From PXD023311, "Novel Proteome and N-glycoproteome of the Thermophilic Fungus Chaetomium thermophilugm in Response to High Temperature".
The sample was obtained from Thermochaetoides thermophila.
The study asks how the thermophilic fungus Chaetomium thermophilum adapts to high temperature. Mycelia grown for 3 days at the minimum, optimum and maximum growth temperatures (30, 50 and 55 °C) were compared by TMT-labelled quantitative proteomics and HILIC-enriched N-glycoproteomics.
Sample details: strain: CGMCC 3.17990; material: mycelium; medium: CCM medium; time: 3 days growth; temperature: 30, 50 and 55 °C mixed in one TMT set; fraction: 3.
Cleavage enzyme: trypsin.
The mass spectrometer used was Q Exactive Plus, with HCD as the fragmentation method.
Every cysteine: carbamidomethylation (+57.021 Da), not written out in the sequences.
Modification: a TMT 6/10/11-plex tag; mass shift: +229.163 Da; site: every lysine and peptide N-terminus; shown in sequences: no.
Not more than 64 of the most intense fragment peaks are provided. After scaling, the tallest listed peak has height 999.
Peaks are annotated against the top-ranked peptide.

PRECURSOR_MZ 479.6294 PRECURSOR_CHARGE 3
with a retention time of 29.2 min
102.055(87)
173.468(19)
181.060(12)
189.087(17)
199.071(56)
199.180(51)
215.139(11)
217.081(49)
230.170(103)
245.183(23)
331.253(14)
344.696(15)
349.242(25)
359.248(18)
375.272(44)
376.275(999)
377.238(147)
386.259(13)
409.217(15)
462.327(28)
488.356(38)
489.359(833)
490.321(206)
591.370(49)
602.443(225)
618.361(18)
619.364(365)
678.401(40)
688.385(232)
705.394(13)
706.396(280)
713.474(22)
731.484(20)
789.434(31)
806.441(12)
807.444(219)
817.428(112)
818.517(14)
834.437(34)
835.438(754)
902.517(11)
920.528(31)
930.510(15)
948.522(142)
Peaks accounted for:
mz,ion
376.28,y1 +K
489.36,y2 +I
245.18,y2 2+
602.44,y3 +L
731.48,y4 +E
818.52,y5 +S
377.24,b1 +F
490.32,b2 +L
619.36,b3 +E
706.40,b4 +S
835.44,b5 +E
948.52,b6 +L
359.25,y1-NH3
713.47,y4-H2O
688.39,b4-H2O
817.43,b5-H2O
930.51,b6-H2O
349.24,a1
462.33,a2
591.37,a3
678.40,a4
807.44,a5
920.53,a6
189.09,int. ES-CO
199.07,int. ES-H2O
217.08,int. ES
102.06,imm. E
230.17,intact tag
Sequences that fit:
* FLESELIK: secure
Chemical formula: C62[13C]8H115N11[15N]2O18
Monoisotopic mass: 1435.8692 Da
Intensity explained: 94%
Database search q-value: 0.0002
Taxon: Chaetomium thermophilum
Neutral mass: 1435.866 Da